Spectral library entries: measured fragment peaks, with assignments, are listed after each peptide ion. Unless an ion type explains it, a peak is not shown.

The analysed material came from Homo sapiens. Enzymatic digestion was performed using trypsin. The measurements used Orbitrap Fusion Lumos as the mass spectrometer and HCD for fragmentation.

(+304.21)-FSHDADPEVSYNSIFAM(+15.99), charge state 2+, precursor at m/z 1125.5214
120.081 43 imm(F)
166.053 315 y1
173.092 51 y2-CH4SO
202.082 34 internal NS
227.103 77 internal PE
237.090 204 y2
315.167 30 internal NSI
326.171 102 internal PEV
347.135 33 internal SYN-H2O
365.146 38 internal SYN
384.159 147 y3
413.203 33 internal PEVS
452.178 29 internal SYNS
452.283 70 b1
539.315 68 b2
593.279 33 b8-H2O++
602.284 353 b8++
651.818 215 b9++
652.320 230 b9++ isotope
676.374 80 b3
686.329 252 b10-H2O++
686.830 341 b10-H2O++ isotope
695.334 133 b10++
695.836 133 b10++ isotope
767.861 86 b11-H2O++
768.362 122 b11-H2O++ isotope
791.401 167 b4
833.888 62 b12++
834.389 89 b12++ isotope
862.438 130 b5
868.398 103 b13-H2O++
868.899 201 b13-H2O++ isotope
877.403 41 b13++
959.455 35 b6-H2O
977.464 999 b6
1203.558 133 b8
1274.632 27 a9
1275.635 31 a9 isotope
1302.627 107 b9
1371.645 46 b10-H2O
1389.661 36 b10
1736.786 30 b13-NH3
Confidence: 99%

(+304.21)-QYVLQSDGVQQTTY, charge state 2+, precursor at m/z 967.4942
175.107 63 internal TT-CO
182.081 63 y1
185.092 108 internal TT-H2O
203.102 91 internal TT
212.103 81 internal QT-H2O
230.113 78 internal QT
242.149 81 internal LQ
257.124 147 internal QQ
260.087 67 internal SDG
283.128 108 y2
285.155 40 internal GVQ
313.150 102 internal QTT-H2O
331.161 42 internal QTT
340.161 90 internal QQT-H2O
358.172 52 internal QQT
359.156 49 internal SDGV
388.146 51 internal QSDG
433.273 322 b1
494.224 75 y4-H2O
568.342 57 a2
596.337 455 b2
622.283 97 y5-H2O
667.410 113 a3
695.405 999 b3
780.494 39 a4
808.489 820 b4
908.554 51 a5
936.548 623 b5
1023.580 162 b6
1138.607 333 b7
1178.605 43 b8-NH3
1195.629 544 b8
1266.702 220 a9
1276.687 50 b9-H2O
1294.697 488 b9
1422.756 200 b10
1550.816 39 b11
Confidence: 99%

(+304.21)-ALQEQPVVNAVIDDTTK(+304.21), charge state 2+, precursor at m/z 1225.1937
305.215 128 cleaved tag
348.257 82 a1
376.252 426 b1
451.321 291 y1
461.341 47 a2
481.276 38 internal PVVNA
489.336 339 b2
552.369 141 y2
580.345 46 internal PVVNAV
589.400 50 a3
617.395 313 b3
653.416 335 y3
718.443 68 a4
746.438 470 b4
768.443 279 y4
846.501 176 a5
874.496 999 b5
883.470 309 y5
971.549 80 b6
996.553 321 y6
1042.620 61 a7
1070.617 313 b7
1095.622 159 y7
1166.659 164 y8
1169.685 243 b8
1216.189 43 precursor-H2O++
1216.685 169 precursor-NH3++
1263.682 48 y9-NH3
1280.702 315 y9
1283.730 105 b9
1354.764 162 b10
1379.771 186 y10
1453.832 153 b11
1557.880 48 y12-H2O
1558.876 53 y12-NH3
1566.918 64 b12
1575.891 566 y12
1681.942 66 b13
1686.920 70 y13-NH3
1703.949 60 y13
1796.971 61 b14
1832.991 56 y14
Confidence: 99%

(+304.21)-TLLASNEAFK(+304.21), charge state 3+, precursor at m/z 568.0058
120.081 208 imm(F)
184.072 30 internal SN-H2O
202.082 112 internal SN
216.098 34 internal NE-CO
226.082 98 internal NE-H2O
244.093 133 internal NE
255.109 25 internal ASN-H2O
273.120 29 internal ASN
299.698 68 y2++
305.215 65 cleaved tag
315.130 30 internal NEA
331.125 91 internal SNE
402.162 37 internal ASNE
406.263 132 b1
451.321 872 y1
491.352 33 a2
501.336 41 b2-H2O
519.347 611 b2
598.389 999 y2
604.436 63 a3
632.431 966 b3
669.426 445 y3
675.473 32 a4
703.468 691 b4
762.506 27 a5
772.489 234 b5-H2O
780.456 36 y4-H2O
790.500 297 b5
798.469 74 y4
886.532 34 b6-H2O
904.543 127 b6
912.511 22 y5
1016.559 29 b7-NH3
1033.584 60 b7
1087.595 43 b8-NH3
1104.621 39 b8
Confidence: 99%